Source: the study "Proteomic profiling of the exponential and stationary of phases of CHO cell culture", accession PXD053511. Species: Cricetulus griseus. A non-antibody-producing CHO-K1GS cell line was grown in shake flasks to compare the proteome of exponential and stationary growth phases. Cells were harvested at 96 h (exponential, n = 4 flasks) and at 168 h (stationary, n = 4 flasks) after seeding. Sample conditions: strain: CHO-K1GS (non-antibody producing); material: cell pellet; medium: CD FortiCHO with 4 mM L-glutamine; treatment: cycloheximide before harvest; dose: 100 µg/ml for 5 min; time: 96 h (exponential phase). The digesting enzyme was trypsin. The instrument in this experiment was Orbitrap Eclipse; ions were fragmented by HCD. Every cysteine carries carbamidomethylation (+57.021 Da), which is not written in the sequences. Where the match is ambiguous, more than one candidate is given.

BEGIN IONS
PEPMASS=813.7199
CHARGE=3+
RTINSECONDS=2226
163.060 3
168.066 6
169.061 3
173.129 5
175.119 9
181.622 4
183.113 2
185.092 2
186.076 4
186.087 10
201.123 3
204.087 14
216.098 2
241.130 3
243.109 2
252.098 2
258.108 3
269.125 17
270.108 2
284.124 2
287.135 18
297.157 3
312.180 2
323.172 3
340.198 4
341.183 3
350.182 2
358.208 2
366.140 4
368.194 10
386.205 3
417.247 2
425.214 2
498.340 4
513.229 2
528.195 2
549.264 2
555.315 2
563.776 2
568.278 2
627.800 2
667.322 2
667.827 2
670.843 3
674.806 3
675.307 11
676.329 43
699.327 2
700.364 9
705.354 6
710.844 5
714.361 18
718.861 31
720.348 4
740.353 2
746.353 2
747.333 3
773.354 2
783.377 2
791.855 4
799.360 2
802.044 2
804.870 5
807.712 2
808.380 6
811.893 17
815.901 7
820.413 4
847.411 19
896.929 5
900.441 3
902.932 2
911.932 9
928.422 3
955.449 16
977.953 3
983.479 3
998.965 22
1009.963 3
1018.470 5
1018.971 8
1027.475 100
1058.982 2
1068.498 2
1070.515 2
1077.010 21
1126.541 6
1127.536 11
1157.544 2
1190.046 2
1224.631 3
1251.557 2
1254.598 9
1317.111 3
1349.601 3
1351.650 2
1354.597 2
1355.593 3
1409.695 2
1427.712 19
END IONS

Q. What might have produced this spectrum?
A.
- ANTVGSSEAGEPGRPEAEPGELER (99%)

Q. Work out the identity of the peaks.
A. 1027.475 y20++; 718.861 y13++; 998.965 y19++; 1077.010 y21++; 847.411 y16++; 287.135 b3; 811.893 y15++; 269.125 b3-H2O; 955.449 y18++; 1127.536 y22++; 186.087 b2; 368.194 b4-H2O; 700.364 y6; 175.119 y1; 911.932 y17++; 1018.971 y20-NH3++; 1126.541 y10; 1018.470 y20-H2O++; 173.129 int. TV-CO; 900.441 y8; 258.108 int. EAG; 201.123 int. TV; 386.205 b4; 169.061 b2-NH3; 216.098 int. NT; 807.712 p-H2O+++; 783.377 y14++; 563.776 y10++; 270.108 b3-NH3; 284.124 int. GEP; 1068.498 b22++; 902.932 y17-H2O++; 417.247 y3; 358.208 a4; 425.214 b5-H2O; 513.229 b6-NH3; 183.113 int. TV-H2O; 799.360 b9-H2O
Further peaks fit a co-eluting peptide: STSPPSSYTAVESTGR, 2+, precursor 813.89. Ions: 549.264 y5; 820.413 y8; 983.479 y9; 1070.515 y10; 1157.544 y11; 1254.598 y12; 1351.650 y13